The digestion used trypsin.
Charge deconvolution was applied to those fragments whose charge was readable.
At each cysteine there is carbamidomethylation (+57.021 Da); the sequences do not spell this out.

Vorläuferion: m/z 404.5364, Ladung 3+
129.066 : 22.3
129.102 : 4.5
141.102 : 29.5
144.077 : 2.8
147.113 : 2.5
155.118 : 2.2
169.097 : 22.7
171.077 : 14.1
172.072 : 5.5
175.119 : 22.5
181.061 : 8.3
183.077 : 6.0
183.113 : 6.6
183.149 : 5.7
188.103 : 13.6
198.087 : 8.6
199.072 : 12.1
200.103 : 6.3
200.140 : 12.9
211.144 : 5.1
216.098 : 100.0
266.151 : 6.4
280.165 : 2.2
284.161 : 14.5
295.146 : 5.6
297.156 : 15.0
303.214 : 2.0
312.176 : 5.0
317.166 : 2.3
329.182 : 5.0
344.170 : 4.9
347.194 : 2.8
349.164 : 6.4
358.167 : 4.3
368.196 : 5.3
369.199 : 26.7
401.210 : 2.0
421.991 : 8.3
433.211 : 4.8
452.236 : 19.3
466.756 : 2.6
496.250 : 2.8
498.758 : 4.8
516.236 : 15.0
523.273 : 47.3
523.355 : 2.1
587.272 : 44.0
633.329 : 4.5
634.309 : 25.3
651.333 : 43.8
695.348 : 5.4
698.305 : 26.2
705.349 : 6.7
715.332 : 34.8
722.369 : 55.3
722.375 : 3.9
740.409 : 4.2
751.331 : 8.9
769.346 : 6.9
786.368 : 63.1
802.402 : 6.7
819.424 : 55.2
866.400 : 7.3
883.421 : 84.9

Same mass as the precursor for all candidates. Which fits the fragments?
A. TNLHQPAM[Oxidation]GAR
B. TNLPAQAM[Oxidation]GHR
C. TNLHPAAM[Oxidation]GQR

B; TNLPAQAM[Oxidation]GHR. How many b and y ions does each candidate match? 5 for A, 12 for B and 5 for C.

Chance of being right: 99%
Peak labels: 141.102 -> int PA-CO | 169.097 -> int PA | 175.119 -> y1 | 183.149 -> int LP-CO | 188.103 -> a2 | 198.087 -> b2-H2O | 199.072 -> b2-NH3 | 200.103 -> int AQ | 211.144 -> int LP | 216.098 -> b2 | 295.146 -> y8 3+ | 297.156 -> int PAQ | 312.176 -> y2 | 329.182 -> b3 | 358.167 -> y6 2+ | 368.196 -> int PAQA | 369.199 -> y3 | 452.236 -> y4-CH4SO | 466.756 -> y9-CH4SO 2+ | 498.758 -> y9 2+ | 516.236 -> y4 | 523.273 -> y5-CH4SO | 587.272 -> y5 | 651.333 -> y6-CH4SO | 698.305 -> y6-NH3 | 715.332 -> y6 | 722.369 -> y7-CH4SO | 769.346 -> y7-NH3 | 786.368 -> y7 | 819.424 -> y8-CH4SO | 866.400 -> y8-NH3 | 883.421 -> y8